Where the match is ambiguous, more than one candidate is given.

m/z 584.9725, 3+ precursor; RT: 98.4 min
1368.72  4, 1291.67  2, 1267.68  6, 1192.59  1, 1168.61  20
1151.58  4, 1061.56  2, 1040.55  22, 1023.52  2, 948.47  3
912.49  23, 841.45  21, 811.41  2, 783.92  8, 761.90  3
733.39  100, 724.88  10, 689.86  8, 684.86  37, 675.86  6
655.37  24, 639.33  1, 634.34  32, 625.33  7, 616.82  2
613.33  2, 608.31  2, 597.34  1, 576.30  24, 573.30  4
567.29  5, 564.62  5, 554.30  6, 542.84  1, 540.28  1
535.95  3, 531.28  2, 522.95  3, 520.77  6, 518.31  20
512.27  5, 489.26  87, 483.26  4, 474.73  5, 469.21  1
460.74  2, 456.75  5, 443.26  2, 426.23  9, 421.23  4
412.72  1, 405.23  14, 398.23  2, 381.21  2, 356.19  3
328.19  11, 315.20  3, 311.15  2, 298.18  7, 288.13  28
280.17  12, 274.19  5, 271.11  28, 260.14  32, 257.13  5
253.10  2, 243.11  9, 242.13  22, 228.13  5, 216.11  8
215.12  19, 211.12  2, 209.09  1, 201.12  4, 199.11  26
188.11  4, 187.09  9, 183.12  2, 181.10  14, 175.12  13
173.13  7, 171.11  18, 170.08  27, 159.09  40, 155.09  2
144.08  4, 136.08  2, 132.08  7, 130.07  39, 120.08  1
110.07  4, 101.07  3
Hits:
* WTPTVQQAWHLMVR (prob. 99%)
Mods: none
Molecular formula: C81H121N23O19S
Calculated monoisotopic mass: 1751.8930 Da
Mass error: +1.5 ppm
Explained intensity: 71%
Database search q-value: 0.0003
Measured neutral mass: 1751.896 Da
Order taken from the database: none
Matched peaks:
733.39,y12++
489.26,y12+++
159.09,immonium W
684.86,y11++
634.34,y10++
260.14,a2
288.13,b2
199.11,internal TP
576.30,y9-NH3++
655.37,y5
912.49,y7
1040.55,y8
841.45,y6
518.31,y4
1168.61,y9
405.23,y3
181.10,internal TP-H2O
175.12,y1
280.17,internal PTV-H2O
328.19,y5++
724.88,y12-NH3++
426.23,internal PTVQ
783.92,y13++
625.33,internal PTVQQA
298.18,internal PTV
173.13,internal TV-CO
1267.68,y10
520.77,y8++
675.86,y11-H2O++
554.30,internal PTVQQ
274.19,y2
567.29,b5-H2O
512.27,y8-NH3++
456.75,y7++
1151.58,y9-NH3
201.12,internal TV
110.07,immonium H
421.23,y6++
1368.72,y11
522.95,y13+++
101.07,immonium Q
1023.52,y8-NH3
412.72,y6-NH3++

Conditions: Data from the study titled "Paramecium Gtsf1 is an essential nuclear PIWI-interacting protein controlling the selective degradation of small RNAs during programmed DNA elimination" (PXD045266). The sample comes from Paramecium triaurelia. Experimental condition: strain: 51; material: whole cells; time: about 1.5 h before onset of autogamy; extract: anti-FLAG immunoprecipitation. The protein sample was treated with trypsin for digestion. The instrument in this experiment was LTQ Orbitrap Elite.